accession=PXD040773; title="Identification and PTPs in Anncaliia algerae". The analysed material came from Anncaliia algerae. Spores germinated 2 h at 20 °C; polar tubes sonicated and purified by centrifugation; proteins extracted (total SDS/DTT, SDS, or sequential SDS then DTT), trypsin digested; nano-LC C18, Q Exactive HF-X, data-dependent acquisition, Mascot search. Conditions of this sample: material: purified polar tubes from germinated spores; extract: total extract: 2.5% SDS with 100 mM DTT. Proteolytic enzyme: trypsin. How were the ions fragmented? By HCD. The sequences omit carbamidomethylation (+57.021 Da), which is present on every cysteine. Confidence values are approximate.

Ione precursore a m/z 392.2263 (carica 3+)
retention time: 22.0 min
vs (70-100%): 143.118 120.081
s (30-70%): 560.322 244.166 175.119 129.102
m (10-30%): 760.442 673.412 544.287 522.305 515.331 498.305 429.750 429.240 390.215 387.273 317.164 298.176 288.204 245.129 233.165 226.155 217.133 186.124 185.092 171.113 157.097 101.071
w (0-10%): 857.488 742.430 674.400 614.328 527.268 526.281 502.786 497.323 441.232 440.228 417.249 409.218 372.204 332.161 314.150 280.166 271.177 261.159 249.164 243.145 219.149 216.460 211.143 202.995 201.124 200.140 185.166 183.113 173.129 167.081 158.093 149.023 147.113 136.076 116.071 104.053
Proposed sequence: AVFPSIMGKPK
Confidence in the match: 0.99
PTMs: none
Calculated monoisotopic mass: 1173.6580 Da
Cleavages seen: 7 of 10
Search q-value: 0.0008
Protein match: Actin-2 (H312_02253, A0A059F032)
Protein positions: 29-39
Species: Anncaliia algerae
Marked peaks:
120.081,Imm-F
143.118,a2
129.102,y1-H2O
244.166,y2
560.322,y5
171.113,b2
760.442,y7
317.164,int MGK
673.412,y6
298.176,int PSI
226.155,y2-H2O
147.113,y1
280.166,int PSI-H2O
857.488,y8
104.053,Imm-M
332.161,int FPS
314.150,int FPS-H2O
502.786,y9++
372.204,y7-NH3++
742.430,y7-H2O